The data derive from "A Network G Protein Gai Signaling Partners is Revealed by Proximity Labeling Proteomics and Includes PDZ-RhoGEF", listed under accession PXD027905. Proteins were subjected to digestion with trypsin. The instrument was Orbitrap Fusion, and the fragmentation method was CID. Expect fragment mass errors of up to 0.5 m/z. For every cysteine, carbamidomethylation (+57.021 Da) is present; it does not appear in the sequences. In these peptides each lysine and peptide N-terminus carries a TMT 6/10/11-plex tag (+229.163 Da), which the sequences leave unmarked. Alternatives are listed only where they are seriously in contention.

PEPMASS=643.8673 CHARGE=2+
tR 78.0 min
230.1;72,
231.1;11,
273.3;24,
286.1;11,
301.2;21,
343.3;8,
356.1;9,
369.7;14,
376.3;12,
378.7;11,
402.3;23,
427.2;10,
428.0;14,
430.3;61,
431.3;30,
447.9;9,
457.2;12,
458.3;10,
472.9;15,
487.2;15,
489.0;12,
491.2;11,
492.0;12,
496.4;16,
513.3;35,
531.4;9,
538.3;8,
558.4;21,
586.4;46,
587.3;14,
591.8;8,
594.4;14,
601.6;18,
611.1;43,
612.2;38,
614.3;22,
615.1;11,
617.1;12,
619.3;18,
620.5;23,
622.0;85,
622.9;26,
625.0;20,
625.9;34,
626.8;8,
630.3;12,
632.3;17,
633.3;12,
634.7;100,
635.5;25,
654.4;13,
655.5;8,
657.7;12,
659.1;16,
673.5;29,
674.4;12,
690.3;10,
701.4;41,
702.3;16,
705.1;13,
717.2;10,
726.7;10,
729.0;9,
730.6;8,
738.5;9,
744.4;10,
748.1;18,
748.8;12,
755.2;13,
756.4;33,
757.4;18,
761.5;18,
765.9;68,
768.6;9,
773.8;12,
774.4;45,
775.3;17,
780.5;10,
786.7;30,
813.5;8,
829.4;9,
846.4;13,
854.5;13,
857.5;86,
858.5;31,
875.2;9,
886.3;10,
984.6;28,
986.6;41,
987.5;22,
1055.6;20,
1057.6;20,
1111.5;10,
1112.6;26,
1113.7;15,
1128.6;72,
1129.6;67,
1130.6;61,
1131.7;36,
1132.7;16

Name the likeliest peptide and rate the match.
AEGVSTPLAGR, probability 0.99

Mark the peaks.
parent-H2O(2+) 634.7
y9 857.5
b2 430.3
b4 586.4
b6 774.4
y7 701.4
y10 986.6
y5 513.3
y9 13C 858.5
b5 673.5
b8 984.6
b10 1112.6
a1 273.3
a2 402.3
y10 13C 987.5
b1 301.2
a4 558.4
b9 1055.6
b6 13C 775.3
y7 13C 702.3
b10 13C 1113.7
b3 487.2
b4 13C 587.3
b5 13C 674.4

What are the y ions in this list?
y5, y7, y9 and y10.

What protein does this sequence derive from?
Protein PML (PML, P29590), residues 862 to 872.